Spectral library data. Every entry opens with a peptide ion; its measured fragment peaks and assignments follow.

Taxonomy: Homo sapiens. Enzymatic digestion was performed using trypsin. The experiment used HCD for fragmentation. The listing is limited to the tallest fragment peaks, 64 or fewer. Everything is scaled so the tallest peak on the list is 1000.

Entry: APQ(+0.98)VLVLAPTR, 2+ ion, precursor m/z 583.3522
84.045, 111
84.081, 111
86.097, 406 "imm(L/I)"
101.071, 30
102.055, 115
110.071, 40
116.071, 28
120.081, 197
129.103, 66
131.118, 64
136.076, 190
141.102, 330 "a2"
147.112, 51
169.097, 490 "b2"
171.885, 38
175.119, 126 "y1"
183.113, 60
199.108, 134 "internal-PT"
201.123, 105 "internal-Q(+0.98)V-28"
213.160, 67 "internal-VL"
217.082, 48
225.124, 35
227.103, 459 "internal-PQ(+0.98)"
229.118, 174 "internal-Q(+0.98)V"
242.149, 134
244.166, 41
251.438, 37
280.129, 34 "b3-18"
298.140, 502 "b3"
312.225, 36
326.172, 448 "internal-PQ(+0.98)V"
330.477, 33
331.209, 39
350.323, 32
355.234, 47
356.192, 70 "y3-17"
369.213, 213 "a4"
373.221, 285 "y3"
397.209, 305 "b4"
439.254, 125 "internal-PQ(+0.98)VL"
444.257, 413 "y4"
444.826, 31
482.298, 167 "a5"
490.254, 31
510.290, 198 "b5"
538.325, 45 "internal-PQ(+0.98)VLV"
547.833, 68 "y10^2+"
557.341, 769 "y5"
609.361, 47 "b6"
656.408, 881 "y6"
696.338, 62
735.580, 35
769.493, 1000 "y7"
868.562, 378 "y8"
922.510, 38
923.530, 36
997.602, 312 "y9"
1011.085, 34
Confidence: almost certain, 99%

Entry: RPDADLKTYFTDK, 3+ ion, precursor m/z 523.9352
102.056, 28
110.072, 22
120.081, 100 "imm(F)"
129.102, 944 "y1-18"
130.086, 129 "y1-17"
136.076, 91 "imm(Y)"
147.113, 192 "y1"
148.060, 13
157.108, 40
159.113, 65
167.118, 25
170.093, 22
201.123, 20 "internal-DL-28"
218.096, 21
226.119, 35
229.118, 30 "internal-DL"
237.123, 89 "internal-TY-28"
242.187, 72 "internal-LK"
244.130, 13 "y2-18"
249.123, 21 "internal-FT"
253.177, 49
254.160, 47 "b2"
262.140, 118 "y2"
265.118, 78 "internal-TY"
283.144, 28 "internal-YF-28"
311.139, 22 "internal-YF"
343.234, 23 "internal-LKT"
363.187, 134 "y3"
364.150, 12 "internal-FTD"
369.188, 131 "b3"
412.188, 27 "internal-TYF"
418.224, 49
440.231, 67
442.729, 29 "y7-18^2+"
443.224, 32 "y7-17^2+"
449.243, 63 "b8^2+"
451.737, 67 "y7^2+"
483.268, 57
492.247, 31 "y4-18"
496.204, 31
499.269, 63 "y8-18^2+"
508.277, 150 "y8^2+"
510.256, 170 "y4"
516.777, 25
517.933, 89 "precursor-18^3+"
530.773, 19 "b9^2+"
537.242, 35 "b5-18"
538.226, 61 "b5-17"
555.252, 1000 "b5"
557.266, 29
601.812, 12
640.334, 37 "internal-PDADLK"
668.337, 270 "b6"
673.319, 183 "y5"
685.364, 86
703.841, 23
712.346, 40 "b12^2+"
713.341, 20
756.359, 76 "y6-18"
774.367, 494 "y6"
796.430, 115 "b7"
800.498, 34
862.434, 25
902.458, 64 "y7"
Confidence: almost certain, 99%